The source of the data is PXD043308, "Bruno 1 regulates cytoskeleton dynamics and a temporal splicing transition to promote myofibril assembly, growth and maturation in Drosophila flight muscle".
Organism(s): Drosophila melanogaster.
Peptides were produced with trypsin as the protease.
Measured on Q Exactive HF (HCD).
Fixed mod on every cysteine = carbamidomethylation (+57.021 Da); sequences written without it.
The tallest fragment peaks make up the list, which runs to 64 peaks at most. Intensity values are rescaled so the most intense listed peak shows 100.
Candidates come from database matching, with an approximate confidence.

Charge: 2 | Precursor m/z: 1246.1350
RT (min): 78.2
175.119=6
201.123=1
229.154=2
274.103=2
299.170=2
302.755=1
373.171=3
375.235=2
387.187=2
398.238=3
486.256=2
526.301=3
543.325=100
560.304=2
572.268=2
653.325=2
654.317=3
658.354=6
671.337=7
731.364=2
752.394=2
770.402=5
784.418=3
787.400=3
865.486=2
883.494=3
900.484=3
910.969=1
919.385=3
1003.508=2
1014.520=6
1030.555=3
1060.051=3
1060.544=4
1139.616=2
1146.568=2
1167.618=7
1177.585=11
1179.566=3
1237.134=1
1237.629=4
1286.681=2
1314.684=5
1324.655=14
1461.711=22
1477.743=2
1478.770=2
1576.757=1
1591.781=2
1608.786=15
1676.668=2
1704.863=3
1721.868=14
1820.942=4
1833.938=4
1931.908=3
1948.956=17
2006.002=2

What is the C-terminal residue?
Arginine, symbol R.

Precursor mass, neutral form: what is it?
Take the m/z, subtract 1.00728, multiply what remains by 2, and you get 2490.255 Da.

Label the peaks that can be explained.
175.119: y1
375.235: y3
543.325: y5
658.354: y6
787.400: y7
900.484: y8
1014.520: y9
1177.585: y10
1324.655: y11
1461.711: y12
731.364: y12^2
1608.786: y13
1721.868: y14
1820.942: y15
910.969: y15^2
2006.002: y17
1003.508: y17^2
1060.051: y18^2
201.123: b2
373.171: b4
486.256: b5
671.337: b7
770.402: b8
883.494: b9
1030.555: b10
1167.618: b11
1314.684: b12
1477.743: b13
1591.781: b14
1704.863: b15
1833.938: b16
1948.956: b17
526.301: y5-NH3
653.325: b7-H2O
654.317: b7-NH3
752.394: b8-H2O
865.486: b9-H2O
1931.908: b17-NH3
1139.616: a11
1286.681: a12
1237.134: parent-H2O^2
1237.629: parent-NH3^2
274.103: int TGD
299.170: int LGQ
387.187: int TGDL
398.238: int LGQV
1060.544: y18^2 13C

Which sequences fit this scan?
#1 VTGDLGQVLFHFYNLEDPASIR (99%)